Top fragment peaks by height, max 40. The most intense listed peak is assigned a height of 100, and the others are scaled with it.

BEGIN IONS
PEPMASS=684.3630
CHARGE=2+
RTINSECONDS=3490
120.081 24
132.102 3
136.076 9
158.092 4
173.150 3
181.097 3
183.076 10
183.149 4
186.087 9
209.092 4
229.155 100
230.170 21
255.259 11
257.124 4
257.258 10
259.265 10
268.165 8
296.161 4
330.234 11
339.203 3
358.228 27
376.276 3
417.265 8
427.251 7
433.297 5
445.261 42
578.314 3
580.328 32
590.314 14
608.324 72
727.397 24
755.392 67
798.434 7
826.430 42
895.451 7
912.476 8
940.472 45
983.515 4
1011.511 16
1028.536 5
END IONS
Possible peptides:
- [TMT6plex]-QSYFANAQPL (99%)
Formula: C60[13C]4H95N14[15N]O18
Precursor mass error: +2.2 ppm
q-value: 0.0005
Measured neutral mass: 1366.711 Da
Order taken from the database: none
Explained peaks:
120.08	immonium F
132.10	y1
136.08	immonium Y
158.09	internal-AN-CO
186.09	internal-AN
229.16	y2
230.17	tag ion
257.12	internal-ANA
330.23	a1
339.20	y3-H2O
358.23	b1
417.27	a2
427.25	b2-H2O
445.26	b2
580.33	a3
590.31	b3-H2O
608.32	b3
727.40	a4
755.39	b4
798.43	a5
826.43	b5
912.48	a6
940.47	b6
983.52	a7
1011.51	b7

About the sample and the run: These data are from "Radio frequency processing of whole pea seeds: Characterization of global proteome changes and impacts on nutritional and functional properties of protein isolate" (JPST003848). This sample is of Lathyrus oleraceus subsp. oleraceus origin. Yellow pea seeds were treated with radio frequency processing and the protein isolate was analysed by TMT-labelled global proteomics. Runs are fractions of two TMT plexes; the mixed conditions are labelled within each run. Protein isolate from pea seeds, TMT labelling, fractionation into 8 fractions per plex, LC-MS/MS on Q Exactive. Enzymatic digestion was performed using trypsin. What were the spectra measured on? Q Exactive.